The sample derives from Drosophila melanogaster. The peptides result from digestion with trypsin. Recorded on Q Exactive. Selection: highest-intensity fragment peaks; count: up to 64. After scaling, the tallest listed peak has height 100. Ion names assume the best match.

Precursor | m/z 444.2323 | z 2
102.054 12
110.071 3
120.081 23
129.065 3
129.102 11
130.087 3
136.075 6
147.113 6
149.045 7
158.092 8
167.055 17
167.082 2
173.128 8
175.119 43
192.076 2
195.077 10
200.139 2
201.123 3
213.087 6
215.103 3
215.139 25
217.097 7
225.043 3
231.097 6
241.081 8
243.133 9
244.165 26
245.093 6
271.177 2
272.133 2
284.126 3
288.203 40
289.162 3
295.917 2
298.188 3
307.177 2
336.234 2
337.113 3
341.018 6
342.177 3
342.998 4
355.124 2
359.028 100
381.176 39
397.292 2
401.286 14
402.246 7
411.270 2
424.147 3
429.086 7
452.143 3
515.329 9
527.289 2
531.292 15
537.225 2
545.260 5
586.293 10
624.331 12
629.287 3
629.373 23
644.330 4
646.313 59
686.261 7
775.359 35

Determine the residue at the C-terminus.
Arginine [R].

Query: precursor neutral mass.
886.450 Da; that is (m/z − 1.00728) times 2.

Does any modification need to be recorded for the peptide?
None to report.

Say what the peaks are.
{"175.119": "y1+ +R", "288.203": "y2+ +L", "401.286": "y3+ +I", "515.329": "y4+ +N", "629.373": "y5+ +N", "158.092": "y1-NH3+", "271.177": "y2-NH3+", "241.081": "b2-H2O+", "355.124": "b3-H2O+", "102.054": "a1+", "231.097": "a2+", "342.177": "int. NNI"}

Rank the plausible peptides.
- EENNILR	confident